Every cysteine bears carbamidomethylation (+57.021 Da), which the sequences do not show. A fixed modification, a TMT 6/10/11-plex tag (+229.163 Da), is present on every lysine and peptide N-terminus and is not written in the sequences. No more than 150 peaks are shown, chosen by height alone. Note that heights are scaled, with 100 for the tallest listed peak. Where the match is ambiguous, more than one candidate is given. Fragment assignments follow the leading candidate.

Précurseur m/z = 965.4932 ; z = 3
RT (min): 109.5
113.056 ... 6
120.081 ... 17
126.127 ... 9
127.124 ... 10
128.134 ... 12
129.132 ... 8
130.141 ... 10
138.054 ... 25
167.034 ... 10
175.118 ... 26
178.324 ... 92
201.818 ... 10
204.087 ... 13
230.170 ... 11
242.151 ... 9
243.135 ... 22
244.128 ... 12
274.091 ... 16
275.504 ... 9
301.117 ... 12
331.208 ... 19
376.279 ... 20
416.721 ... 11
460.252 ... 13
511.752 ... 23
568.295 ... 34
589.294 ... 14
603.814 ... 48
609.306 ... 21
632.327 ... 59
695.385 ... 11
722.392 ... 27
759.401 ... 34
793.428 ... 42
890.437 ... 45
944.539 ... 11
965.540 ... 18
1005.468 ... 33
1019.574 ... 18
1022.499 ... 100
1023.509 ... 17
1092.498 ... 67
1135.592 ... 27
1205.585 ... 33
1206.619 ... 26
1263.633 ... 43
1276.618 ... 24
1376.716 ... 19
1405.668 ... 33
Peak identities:
- 126.13: tag reporter
- 127.12: tag reporter
- 128.13: tag reporter
- 129.13: tag reporter
- 130.14: tag reporter
- 175.12: y1
- 230.17: cleaved tag
- 242.15: int LAG
- 243.14: int EL
- 331.21: y3
- 460.25: y4
- 589.29: y5
- 609.31: b3
- 722.39: b4
- 759.40: y7
- 793.43: b5
- 890.44: y8
- 1005.47: y9
- 1022.50: b8
- 1023.51: b8 isotope
- 1092.50: y10
- 1135.59: b9
- 1205.59: y11
- 1206.62: b10
- 1263.63: b11
- 1276.62: y12
- 1376.72: b12
- 1405.67: y13
Rank 1: SYELAGGDLAGLLEALSDMGLEEGVR
Conf.: secure
Modifications: only the fixed ones
Elemental formula: C122[13C]4H205N30[15N]O44S
Monoisotopic mass: 2893.4582 Da
Bond coverage: 19 of 25
Order not fixed by the main ion series: S1-E3, G6-D8, G20-L21, G24-V25

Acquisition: Material from Homo sapiens was analysed. Recorded for this sample: material: cultured cells. enzyme=trypsin. MS instrument: Orbitrap Fusion Lumos | fragmentation: HCD.